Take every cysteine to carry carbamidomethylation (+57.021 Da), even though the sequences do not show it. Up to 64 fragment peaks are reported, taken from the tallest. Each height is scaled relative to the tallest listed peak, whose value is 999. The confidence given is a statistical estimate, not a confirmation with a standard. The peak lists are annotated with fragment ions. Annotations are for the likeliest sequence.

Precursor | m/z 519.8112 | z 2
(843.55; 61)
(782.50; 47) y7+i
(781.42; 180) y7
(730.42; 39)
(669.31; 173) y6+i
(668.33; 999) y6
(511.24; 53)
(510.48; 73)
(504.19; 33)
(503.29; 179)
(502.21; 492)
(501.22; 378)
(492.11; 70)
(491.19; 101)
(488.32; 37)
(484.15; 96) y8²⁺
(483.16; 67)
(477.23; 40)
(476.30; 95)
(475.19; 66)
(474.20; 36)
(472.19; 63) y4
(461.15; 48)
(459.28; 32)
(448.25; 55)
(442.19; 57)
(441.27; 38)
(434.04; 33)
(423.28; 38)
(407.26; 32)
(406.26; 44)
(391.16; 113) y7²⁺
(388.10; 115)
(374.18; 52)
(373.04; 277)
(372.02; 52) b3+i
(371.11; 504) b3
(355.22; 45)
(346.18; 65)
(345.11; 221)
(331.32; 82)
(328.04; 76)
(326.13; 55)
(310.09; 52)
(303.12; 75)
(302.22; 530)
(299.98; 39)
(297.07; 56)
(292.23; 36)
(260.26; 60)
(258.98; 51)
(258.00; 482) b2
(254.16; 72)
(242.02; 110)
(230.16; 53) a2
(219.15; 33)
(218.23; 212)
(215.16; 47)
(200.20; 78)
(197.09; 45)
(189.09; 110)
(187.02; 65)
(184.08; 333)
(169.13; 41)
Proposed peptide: AWLPVPVTR
Probability: 0.95
Other possibilities: nothing close
PTMs: none
Theoretical neutral mass: 1037.6022 Da
Share of listed intensity explained: 35%
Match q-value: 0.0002
Organism: Escherichia coli
Observed mass: 1037.608 Da

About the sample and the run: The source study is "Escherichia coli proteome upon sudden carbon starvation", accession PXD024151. Derived from Escherichia coli. Sample details: material: cells. Proteins were digested with trypsin. MS2 spectra: CID, acquired on LTQ Orbitrap Elite. MS2 resolution: low (0.5 m/z tolerance).